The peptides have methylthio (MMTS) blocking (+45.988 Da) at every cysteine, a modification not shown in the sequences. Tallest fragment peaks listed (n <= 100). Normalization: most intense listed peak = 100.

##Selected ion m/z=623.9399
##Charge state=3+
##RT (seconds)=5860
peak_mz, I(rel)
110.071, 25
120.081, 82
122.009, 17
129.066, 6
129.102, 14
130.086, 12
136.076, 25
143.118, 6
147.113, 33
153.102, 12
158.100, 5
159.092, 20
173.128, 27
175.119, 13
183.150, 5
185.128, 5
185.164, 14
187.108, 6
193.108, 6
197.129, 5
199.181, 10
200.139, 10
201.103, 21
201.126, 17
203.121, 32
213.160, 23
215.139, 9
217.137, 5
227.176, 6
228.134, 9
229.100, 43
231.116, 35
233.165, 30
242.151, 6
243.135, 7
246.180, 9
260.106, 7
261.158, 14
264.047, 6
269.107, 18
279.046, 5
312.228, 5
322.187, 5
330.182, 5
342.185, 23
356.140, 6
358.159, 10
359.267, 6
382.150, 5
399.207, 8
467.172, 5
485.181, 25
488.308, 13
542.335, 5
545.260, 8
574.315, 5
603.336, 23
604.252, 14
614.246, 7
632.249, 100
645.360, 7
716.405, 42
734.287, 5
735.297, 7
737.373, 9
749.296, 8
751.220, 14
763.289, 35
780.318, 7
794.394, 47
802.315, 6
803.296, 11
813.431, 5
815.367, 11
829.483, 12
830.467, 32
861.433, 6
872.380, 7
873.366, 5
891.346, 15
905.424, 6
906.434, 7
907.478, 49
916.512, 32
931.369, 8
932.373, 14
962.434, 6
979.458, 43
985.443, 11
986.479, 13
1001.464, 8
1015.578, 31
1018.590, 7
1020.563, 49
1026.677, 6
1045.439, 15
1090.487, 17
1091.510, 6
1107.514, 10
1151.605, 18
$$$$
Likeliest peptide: HMSEFMQCNLDELVK
Conf.: 0.99
Mods: only the fixed ones | Molecular formula: C78H124N20O25S4 | Calculated monoisotopic mass: 1868.7929 Da | Precursor mass error: +2.6 ppm | Matched intensity: 37% | Taxon: Rattus norvegicus | Measured neutral mass: 1868.798 Da | Order not shown by the fragments: H1-M2, N9-L10
Labelled peaks:
  147.113 y1
  246.180 y2
  359.267 y3
  488.308 y4
  603.336 y5
  830.467 y7
  979.458 y8
  1107.514 y9
  269.107 b2
  356.140 b3
  485.181 b4
  632.249 b5
  763.289 b6
  382.150 b6^2
  891.346 b7
  129.102 y1-H2O
  130.086 y1-NH3
  813.431 y7-NH3
  962.434 y8-NH3
  1090.487 y9-NH3
  545.260 y9-H2O^2
  467.172 b4-H2O
  614.246 b5-H2O
  604.252 a5
  735.297 a6
  358.159 int(LDE)
  110.071 H immonium
  120.081 F immonium

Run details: The sample under study is from Rattus norvegicus. Proteins were cut into peptides with trypsin. Spectra were recorded on Orbitrap Exploris 480 using HCD fragmentation.